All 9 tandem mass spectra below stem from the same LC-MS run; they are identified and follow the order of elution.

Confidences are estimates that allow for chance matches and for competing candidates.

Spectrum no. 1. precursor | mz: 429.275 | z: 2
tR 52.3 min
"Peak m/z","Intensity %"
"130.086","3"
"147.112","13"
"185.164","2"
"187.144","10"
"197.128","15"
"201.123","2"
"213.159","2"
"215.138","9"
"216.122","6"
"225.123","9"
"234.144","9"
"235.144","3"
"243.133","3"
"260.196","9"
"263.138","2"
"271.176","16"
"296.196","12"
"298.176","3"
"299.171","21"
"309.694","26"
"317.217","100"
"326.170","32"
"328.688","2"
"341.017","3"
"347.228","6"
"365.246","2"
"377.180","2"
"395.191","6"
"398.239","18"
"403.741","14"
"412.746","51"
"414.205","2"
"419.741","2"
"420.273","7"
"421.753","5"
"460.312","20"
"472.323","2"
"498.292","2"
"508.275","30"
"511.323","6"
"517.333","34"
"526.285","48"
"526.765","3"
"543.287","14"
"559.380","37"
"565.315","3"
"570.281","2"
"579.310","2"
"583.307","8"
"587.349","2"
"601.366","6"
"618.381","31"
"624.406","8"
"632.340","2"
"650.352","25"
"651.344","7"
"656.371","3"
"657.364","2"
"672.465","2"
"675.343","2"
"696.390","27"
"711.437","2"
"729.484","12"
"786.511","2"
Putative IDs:
1. AGGLVIISK (confidence 99%)
Matched intensity: 24%
Bonds covered: 8 of 8
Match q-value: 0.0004
Residues whose order the peaks leave open: none
Interpreted peaks: 559.380 y_5+; 299.171 b_4+; 460.312 y_4+; 398.239 b_5+; 271.176 a_4+; 147.112 y_1+; 729.484 y_7+; 234.144 y_2+; 624.406 b_7+; 420.273 parent-H2O++; 511.323 b_6+; 347.228 y_3+; 130.086 y_1-NH3+; 786.511 y_8+; 365.246 y_7++; 711.437 b_8+; 672.465 y_6+

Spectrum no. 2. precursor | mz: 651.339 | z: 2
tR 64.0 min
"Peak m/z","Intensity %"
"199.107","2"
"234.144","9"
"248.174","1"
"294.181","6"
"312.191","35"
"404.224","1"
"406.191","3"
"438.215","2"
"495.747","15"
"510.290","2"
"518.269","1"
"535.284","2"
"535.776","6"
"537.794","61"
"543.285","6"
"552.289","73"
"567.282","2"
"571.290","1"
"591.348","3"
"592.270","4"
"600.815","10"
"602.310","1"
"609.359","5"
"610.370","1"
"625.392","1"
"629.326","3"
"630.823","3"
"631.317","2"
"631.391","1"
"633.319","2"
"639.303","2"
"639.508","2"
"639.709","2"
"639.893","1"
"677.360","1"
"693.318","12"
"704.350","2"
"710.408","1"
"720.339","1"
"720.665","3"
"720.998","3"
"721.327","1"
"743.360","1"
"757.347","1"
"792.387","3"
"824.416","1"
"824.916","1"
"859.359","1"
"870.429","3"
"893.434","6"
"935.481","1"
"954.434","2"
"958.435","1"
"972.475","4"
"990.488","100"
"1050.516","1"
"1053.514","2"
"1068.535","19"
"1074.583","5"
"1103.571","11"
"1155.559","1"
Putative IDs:
1. TPLPTVTWGDSK (confidence 99%)
Matched intensity: 72%
Bonds covered: 10 of 11
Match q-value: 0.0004
Residues whose order the peaks leave open: G9-D10
Interpreted peaks: 990.488 y_9+; 552.289 y_10++; 312.191 b_3+; 1068.535 b_10+; 495.747 y_9++; 693.318 y_6+; 1103.571 y_10+; 600.815 y_11++; 234.144 y_2+; 893.434 y_8+; 294.181 b_3-H2O+; 543.285 y_10-H2O++; 609.359 b_6+; 592.270 y_5+; 972.475 y_9-H2O+; 792.387 y_7+; 591.348 b_6-H2O+; 406.191 y_4+; 438.215 y_8-H2O++; 199.107 b_2+; 510.290 b_5+; 1155.559 b_11+; 710.408 b_7+; 1050.516 b_10-H2O+

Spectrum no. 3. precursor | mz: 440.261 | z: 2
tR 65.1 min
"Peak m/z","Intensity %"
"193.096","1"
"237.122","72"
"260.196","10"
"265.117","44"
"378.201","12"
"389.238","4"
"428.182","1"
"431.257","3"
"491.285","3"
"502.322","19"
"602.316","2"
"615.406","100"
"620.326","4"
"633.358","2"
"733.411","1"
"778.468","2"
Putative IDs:
1. TYLLELK (confidence 99%)
Matched intensity: 99%
Bonds covered: 6 of 6
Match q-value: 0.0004
Residues whose order the peaks leave open: none
Interpreted peaks: 615.406 y_5+; 237.122 a_2+; 265.117 b_2+; 502.322 y_4+; 378.201 b_3+; 260.196 y_2+; 620.326 b_5+; 389.238 y_3+; 431.257 parent-H2O++; 491.285 b_4+; 602.316 b_5-H2O+; 778.468 y_6+; 733.411 b_6+

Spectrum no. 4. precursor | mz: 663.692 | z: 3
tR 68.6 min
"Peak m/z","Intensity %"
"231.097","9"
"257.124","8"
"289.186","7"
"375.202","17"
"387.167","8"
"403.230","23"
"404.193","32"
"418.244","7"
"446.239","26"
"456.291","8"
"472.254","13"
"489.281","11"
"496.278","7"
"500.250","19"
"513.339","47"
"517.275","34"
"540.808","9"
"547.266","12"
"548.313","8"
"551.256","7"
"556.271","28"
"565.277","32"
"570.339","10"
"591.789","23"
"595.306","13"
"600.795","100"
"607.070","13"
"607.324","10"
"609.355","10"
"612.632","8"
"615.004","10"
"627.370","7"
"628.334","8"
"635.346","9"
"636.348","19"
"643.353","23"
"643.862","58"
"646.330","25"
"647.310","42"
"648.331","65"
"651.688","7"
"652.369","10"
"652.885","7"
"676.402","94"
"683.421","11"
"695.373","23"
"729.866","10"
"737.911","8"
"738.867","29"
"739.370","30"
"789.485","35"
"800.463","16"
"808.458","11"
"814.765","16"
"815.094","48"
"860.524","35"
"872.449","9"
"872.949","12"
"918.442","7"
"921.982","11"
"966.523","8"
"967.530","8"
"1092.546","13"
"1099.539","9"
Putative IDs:
1. EASQVIRESEALYPGIVK (confidence 90%)
Matched intensity: 45%
Bonds covered: 8 of 17
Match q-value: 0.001
Residues whose order the peaks leave open: E1-V5, R7-E10, P14-I16
Interpreted peaks: 600.795 b_11++; 676.402 y_6+; 648.331 b_12-H2O++; 513.339 y_5+; 789.485 y_7+; 860.524 y_8+; 565.277 b_10++; 739.370 b_13++ iso1; 738.867 b_13++; 556.271 b_10-H2O++; 591.789 b_11-H2O++; 872.949 b_16++ iso1; 921.982 b_17++; 729.866 b_13-H2O++; 872.449 b_16++; 737.911 y_13++; 628.334 b_6+

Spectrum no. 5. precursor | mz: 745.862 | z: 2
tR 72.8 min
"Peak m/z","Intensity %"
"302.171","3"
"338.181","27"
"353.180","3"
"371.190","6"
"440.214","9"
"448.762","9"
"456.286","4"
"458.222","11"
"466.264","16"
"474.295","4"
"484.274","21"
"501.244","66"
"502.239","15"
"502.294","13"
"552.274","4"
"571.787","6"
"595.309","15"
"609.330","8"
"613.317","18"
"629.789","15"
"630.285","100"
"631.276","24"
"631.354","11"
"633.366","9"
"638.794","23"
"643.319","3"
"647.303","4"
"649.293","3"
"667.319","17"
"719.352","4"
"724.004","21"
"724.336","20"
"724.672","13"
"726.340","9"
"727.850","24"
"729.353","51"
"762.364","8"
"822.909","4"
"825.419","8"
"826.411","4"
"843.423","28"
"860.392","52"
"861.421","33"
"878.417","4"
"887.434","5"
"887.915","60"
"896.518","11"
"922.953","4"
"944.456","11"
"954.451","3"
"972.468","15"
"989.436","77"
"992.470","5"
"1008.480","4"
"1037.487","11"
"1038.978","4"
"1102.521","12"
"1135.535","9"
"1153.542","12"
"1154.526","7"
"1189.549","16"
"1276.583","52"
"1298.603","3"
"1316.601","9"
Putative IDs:
1. TLSSLEMVEYYR (confidence 99%)
Matched intensity: 58%
Bonds covered: 10 of 11
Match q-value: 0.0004
Residues whose order the peaks leave open: T1-L2
Interpreted peaks: 630.285 y_4+; 989.436 y_7+; 501.244 y_3+; 1276.583 y_10+; 860.392 y_6+; 729.353 y_5+; 843.423 b_8-H2O+; 338.181 y_2+; 638.794 y_10++; 484.274 b_5-H2O+; 613.317 b_6-H2O+; 1189.549 y_9+; 972.468 b_9-H2O+; 629.789 y_10-H2O++; 1102.521 y_8+; 1153.542 b_10+; 1135.535 b_10-H2O+; 1316.601 b_11+; 762.364 b_7+; 371.190 b_4-H2O+; 1298.603 b_11-H2O+; 302.171 b_3+

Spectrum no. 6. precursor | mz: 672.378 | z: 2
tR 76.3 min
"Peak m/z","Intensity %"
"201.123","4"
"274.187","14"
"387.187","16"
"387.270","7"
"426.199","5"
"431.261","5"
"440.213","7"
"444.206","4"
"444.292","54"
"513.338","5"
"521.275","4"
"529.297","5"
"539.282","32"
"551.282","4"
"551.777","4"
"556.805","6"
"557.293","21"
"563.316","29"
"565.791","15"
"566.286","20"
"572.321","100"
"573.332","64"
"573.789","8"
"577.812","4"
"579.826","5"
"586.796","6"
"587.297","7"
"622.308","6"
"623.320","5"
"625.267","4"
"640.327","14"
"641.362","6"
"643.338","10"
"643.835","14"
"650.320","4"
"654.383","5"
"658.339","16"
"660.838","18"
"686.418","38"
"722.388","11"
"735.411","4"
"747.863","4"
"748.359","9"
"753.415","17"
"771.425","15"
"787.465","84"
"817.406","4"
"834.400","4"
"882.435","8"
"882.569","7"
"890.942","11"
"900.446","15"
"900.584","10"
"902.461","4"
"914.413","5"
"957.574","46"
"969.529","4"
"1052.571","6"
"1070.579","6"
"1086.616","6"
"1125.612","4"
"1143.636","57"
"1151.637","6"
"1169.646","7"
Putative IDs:
1. TVGEGLTLEGLVR (confidence 99%)
Matched intensity: 71%
Bonds covered: 11 of 12
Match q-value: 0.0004
Residues whose order the peaks leave open: T1-V2
Interpreted peaks: 572.321 y_11++; 787.465 y_7+; 573.332 y_5+; 1143.636 y_11+; 444.292 y_4+; 957.574 y_9+; 686.418 y_6+; 539.282 b_6-H2O+; 563.316 y_11-H2O++; 557.293 b_6+; 753.415 b_8-H2O+; 658.339 b_7+; 387.187 b_4+; 771.425 b_8+; 640.327 b_7-H2O+; 274.187 y_2+; 387.270 y_3+; 1169.646 b_12+; 1151.637 b_12-H2O+; 1070.579 b_11+; 1086.616 y_10+; 1052.571 b_11-H2O+; 529.297 a_6+; 426.199 b_5-H2O+; 444.206 b_5+; 201.123 b_2+; 1125.612 y_11-H2O+

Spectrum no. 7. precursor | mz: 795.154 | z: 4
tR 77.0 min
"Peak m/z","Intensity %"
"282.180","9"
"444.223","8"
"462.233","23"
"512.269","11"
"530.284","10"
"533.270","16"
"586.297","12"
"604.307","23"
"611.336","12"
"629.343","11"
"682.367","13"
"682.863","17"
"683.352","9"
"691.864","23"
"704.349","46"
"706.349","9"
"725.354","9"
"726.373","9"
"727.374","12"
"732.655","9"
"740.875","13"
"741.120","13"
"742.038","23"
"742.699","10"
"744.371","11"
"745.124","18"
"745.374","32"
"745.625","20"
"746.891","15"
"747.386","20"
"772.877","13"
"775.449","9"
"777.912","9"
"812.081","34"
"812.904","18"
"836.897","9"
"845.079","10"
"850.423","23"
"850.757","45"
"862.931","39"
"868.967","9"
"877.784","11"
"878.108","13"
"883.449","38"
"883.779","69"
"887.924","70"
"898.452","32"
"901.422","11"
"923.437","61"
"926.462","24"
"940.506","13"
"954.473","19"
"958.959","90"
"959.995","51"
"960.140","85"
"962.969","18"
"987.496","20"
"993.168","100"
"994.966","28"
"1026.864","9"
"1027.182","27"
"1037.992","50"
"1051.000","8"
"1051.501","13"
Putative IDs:
1. VTVTEVDPVKANEATMEGYDVMPIKEALK (confidence 99%)
Matched intensity: 51%
Bonds covered: 14 of 28
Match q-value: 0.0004
Residues whose order the peaks leave open: P8-V9, K10-N12, G18-K29
Interpreted peaks: 993.168 y_27+++; 960.140 y_26+++; 883.779 y_24+++ iso1; 850.757 y_23+++ iso1; 862.931 y_15++; 883.449 y_24+++; 812.081 y_22+++; 745.374 y_27++++ iso1; 898.452 y_16++; 926.462 y_25+++; 850.423 y_23+++; 691.864 b_13++; 745.625 y_27++++ iso2; 954.473 y_17-NH3++; 745.124 y_27++++; 962.969 y_17++; 682.863 b_13-H2O++; 746.891 y_13++; 682.367 y_12++; 940.506 b_9+; 611.336 b_6-H2O+; 727.374 b_14++; 744.371 b_7+; 512.269 b_5-H2O+; 629.343 b_6+; 530.284 b_5+; 1026.864 y_28+++; 777.912 b_15++; 726.373 b_7-H2O+; 282.180 b_3-H2O+; 683.352 b_13-NH3++

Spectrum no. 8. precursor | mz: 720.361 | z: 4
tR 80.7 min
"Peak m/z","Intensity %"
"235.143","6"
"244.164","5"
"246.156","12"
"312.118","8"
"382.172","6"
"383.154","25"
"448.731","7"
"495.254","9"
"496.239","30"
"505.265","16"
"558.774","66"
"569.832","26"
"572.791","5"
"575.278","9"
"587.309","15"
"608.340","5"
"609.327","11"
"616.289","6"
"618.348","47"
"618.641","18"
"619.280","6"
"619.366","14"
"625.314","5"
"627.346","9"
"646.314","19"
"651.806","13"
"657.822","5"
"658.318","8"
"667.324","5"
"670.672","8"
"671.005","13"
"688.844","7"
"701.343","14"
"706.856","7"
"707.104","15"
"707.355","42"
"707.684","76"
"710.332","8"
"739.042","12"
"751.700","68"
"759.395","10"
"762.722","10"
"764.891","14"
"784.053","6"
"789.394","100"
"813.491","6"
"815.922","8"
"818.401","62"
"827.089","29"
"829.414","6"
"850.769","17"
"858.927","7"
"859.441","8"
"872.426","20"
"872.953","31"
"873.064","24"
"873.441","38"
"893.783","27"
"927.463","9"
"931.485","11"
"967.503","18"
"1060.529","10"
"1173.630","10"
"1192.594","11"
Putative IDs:
1. QAEALLDQGVHSTIIADGYHLAAEEAR (confidence 99%)
Matched intensity: 65%
Bonds covered: 18 of 26
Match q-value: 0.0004
Residues whose order the peaks leave open: Q1-A2, D7-Q8, G9-V10, G18-Y19, A23-E25, A26-R27
Interpreted peaks: 789.394 y_22+++; 707.684 b_20+++ iso1; 751.700 y_21+++; 558.774 y_10++; 707.355 b_20+++; 873.441 b_17-NH3++; 872.953 b_17-H2O++; 496.239 b_5-NH3+; 827.089 y_23+++; 893.783 y_25+++; 383.154 b_4-NH3+; 646.314 y_6+; 618.641 y_17+++; 850.769 y_24+++; 764.891 y_14++; 671.005 y_19+++ iso1; 651.806 y_12++; 246.156 y_2+; 609.327 b_6-NH3+; 759.395 y_7+; 1060.529 b_20++; 495.254 b_5-H2O+; 927.463 y_17++; 575.278 y_5+; 670.672 y_19+++; 312.118 b_3-NH3+; 815.922 b_16-NH3++; 858.927 y_16++; 448.731 y_8++; 616.289 y_11++; 382.172 b_4-H2O+; 667.324 b_13-NH3++; 625.314 b_12++; 572.791 b_11-H2O++; 608.340 b_6-H2O+

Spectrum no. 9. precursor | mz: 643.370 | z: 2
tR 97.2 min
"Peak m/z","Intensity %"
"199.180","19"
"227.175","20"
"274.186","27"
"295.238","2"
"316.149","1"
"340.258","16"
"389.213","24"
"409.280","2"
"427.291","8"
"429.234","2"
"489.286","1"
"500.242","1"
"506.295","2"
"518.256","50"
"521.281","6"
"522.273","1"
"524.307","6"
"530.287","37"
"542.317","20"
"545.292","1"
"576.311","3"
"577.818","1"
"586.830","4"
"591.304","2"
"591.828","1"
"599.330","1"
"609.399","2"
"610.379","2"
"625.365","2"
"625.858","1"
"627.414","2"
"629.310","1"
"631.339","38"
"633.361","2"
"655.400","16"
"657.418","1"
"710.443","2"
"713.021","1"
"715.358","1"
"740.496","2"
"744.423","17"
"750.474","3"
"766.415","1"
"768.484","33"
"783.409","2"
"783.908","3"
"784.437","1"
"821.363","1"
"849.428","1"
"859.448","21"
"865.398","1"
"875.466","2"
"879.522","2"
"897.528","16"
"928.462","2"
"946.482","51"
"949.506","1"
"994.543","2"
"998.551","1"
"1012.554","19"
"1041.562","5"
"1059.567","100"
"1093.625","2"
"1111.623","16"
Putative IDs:
1. LILSDLLEDVR (confidence 99%)
Matched intensity: 92%
Bonds covered: 10 of 10
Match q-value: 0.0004
Residues whose order the peaks leave open: none
Interpreted peaks: 1059.567 y_9+; 946.482 y_8+; 518.256 y_4+; 631.339 y_5+; 530.287 y_9++; 768.484 b_7+; 274.186 y_2+; 389.213 y_3+; 859.448 y_7+; 227.175 b_2+; 542.317 b_5+; 1012.554 b_9+; 199.180 a_2+; 744.423 y_6+; 1111.623 b_10+; 897.528 b_8+; 340.258 b_3+; 655.400 b_6+; 427.291 b_4+; 521.281 y_9-H2O++; 524.307 b_5-H2O+; 1041.562 y_9-H2O+; 586.830 y_10++; 750.474 b_7-H2O+; 429.234 int(ILSD); 994.543 b_9-H2O+; 409.280 b_4-H2O+; 879.522 b_8-H2O+; 928.462 y_8-H2O+; 500.242 y_4-H2O+; 577.818 y_10-H2O++; 316.149 int(LSD)

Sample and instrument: Proteins were subjected to digestion with trypsin. The mass spectrometer used was LTQ Orbitrap Velos, with CID as the fragmentation method.